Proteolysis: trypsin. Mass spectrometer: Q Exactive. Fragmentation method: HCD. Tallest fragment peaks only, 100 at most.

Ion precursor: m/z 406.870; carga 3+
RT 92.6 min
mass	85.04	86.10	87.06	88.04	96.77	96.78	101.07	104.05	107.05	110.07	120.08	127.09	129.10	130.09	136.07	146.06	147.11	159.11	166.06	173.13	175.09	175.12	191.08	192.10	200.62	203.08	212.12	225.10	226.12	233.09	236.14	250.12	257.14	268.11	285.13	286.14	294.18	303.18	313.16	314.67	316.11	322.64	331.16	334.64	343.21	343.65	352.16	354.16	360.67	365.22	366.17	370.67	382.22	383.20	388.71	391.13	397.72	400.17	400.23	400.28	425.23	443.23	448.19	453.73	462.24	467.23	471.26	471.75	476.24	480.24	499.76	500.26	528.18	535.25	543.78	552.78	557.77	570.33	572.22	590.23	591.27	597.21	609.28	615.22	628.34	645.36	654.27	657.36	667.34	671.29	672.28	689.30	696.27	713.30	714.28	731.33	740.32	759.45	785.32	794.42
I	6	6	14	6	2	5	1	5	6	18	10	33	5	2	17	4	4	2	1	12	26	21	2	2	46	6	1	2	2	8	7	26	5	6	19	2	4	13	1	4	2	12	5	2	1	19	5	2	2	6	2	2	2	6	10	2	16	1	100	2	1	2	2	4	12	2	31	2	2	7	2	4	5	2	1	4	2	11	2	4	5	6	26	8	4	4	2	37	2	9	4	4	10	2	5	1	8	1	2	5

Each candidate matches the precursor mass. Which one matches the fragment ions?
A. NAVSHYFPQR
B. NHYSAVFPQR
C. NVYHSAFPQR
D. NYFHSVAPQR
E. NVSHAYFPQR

NYFHSVAPQR, choice D. b and y ions matched: 5 for A, 5 for B, 5 for C, 11 for D and 5 for E.

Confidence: very high, 99%
Assignments:
400.23 → y(3)
200.62 → y(3)^2+
657.36 → y(6)
471.26 → y(4)
250.12 → a(2)
175.12 → y(1)
285.13 → int(FH)
110.07 → Imm-H
136.07 → Imm-Y
397.72 → y(7)^2+
87.06 → a(1)
303.18 → y(2)
462.24 → y(8)-H2O^2+
570.33 → y(5)
120.08 → Imm-F
388.71 → y(7)-H2O^2+
236.14 → y(4)^2+
383.20 → y(3)-NH3
257.14 → int(FH-CO)
794.42 → y(7)
552.78 → y(9)^2+
225.10 → int(HS)
226.12 → int(PQ)
382.22 → y(3)-H2O
448.19 → int(YFH)
286.14 → y(2)-NH3
192.10 → y(3)-NH3^2+
101.07 → Imm-Q
543.78 → y(9)-H2O^2+